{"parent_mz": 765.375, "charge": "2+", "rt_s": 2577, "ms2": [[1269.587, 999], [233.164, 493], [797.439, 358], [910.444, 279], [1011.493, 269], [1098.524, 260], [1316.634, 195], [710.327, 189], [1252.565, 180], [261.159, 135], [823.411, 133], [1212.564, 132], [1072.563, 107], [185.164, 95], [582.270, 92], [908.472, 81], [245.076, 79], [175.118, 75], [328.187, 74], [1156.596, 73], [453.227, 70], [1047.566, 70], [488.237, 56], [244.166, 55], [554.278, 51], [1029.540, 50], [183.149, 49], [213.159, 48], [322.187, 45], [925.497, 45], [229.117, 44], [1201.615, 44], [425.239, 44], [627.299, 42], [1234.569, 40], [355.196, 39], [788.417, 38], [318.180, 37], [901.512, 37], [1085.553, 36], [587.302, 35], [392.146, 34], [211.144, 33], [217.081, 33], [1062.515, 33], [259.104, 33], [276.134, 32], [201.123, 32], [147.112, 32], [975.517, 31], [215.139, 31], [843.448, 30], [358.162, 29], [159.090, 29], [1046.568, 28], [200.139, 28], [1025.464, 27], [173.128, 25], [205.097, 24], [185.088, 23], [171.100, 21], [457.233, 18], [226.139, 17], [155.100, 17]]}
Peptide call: FIGNSTSIQEMFR, secure, 99%
Elemental formula: C67H104N18O21S
Calculated mass: 1528.7344 Da
Backbone bonds with an ion: 11 of 12
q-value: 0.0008
Neutral mass: 1528.735 Da
Identified fragments: 175.118 -> y1; 322.187 -> y2; 453.227 -> y3; 582.270 -> y4; 710.327 -> y5; 823.411 -> y6; 910.444 -> y7; 1011.493 -> y8; 1098.524 -> y9; 1212.564 -> y10; 1269.587 -> y11; 261.159 -> b2; 318.180 -> b3; 1252.565 -> y11-NH3; 233.164 -> a2; 173.128 -> internal SI-CO; 201.123 -> internal SI; 259.104 -> internal GNS

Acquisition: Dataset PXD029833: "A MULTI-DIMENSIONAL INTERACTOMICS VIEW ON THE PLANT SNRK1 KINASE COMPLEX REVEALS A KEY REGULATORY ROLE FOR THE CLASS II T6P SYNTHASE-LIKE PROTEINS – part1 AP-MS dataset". The sample was taken from Arabidopsis thaliana. The protease used was trypsin.